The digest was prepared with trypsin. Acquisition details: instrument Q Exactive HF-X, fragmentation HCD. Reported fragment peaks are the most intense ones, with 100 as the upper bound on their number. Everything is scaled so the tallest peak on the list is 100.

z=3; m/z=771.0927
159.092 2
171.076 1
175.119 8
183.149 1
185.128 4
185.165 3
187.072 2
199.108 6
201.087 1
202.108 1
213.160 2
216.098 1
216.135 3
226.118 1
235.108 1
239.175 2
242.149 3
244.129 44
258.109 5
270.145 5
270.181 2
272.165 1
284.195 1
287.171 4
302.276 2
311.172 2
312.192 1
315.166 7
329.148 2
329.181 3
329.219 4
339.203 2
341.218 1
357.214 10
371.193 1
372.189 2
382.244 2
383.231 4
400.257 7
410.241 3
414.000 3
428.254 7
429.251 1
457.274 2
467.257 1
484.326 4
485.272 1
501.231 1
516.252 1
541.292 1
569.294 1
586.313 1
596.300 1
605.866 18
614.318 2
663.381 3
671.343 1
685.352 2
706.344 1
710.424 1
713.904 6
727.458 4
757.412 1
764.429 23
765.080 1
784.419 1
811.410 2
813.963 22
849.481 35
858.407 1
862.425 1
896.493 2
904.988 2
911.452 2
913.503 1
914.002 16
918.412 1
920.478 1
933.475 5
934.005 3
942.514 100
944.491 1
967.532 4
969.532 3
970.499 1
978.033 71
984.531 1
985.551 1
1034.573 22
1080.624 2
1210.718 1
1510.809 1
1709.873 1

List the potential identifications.
* SGVLAGEAVTTDLIAGESRPIVR (99%)

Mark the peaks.
175.119	y1
185.128	int. LA
185.165	int. VL-CO
187.072	int. GE
201.087	int. EA
213.160	int. VL
216.135	a3
226.118	b3-H2O
242.149	int. LAG
244.129	b3
258.109	int. AGE
270.181	int. GVL
284.195	int. VLA
329.148	int. AGEA
329.219	a4
339.203	b4-H2O
341.218	int. GVLA
357.214	b4
371.193	int. LAGE
400.257	a5
410.241	b5-H2O
428.254	b5
457.274	a6
467.257	b6-H2O
484.326	y4
485.272	b6
596.300	b7-H2O
605.866	y11^2
614.318	b7
663.381	y12^2
685.352	b8
710.424	y6-NH3
713.904	y13^2
727.458	y6
764.429	y14^2
784.419	b9
813.963	y15^2
849.481	y16^2
896.493	y8-NH3
914.002	y17^2
934.005	y18-NH3^2
942.514	y18^2
967.532	y9-NH3
978.033	y19^2
1034.573	y20^2
1080.624	y10-NH3
1210.718	y11

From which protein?
Amine oxidase domain-containing protein (Esi_0175_0031, D7FN60), residues 563 to 585.

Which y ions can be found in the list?
y1, y4, y6, y11, y12, y13, y14, y15, y16, y17, y18, y19 and y20.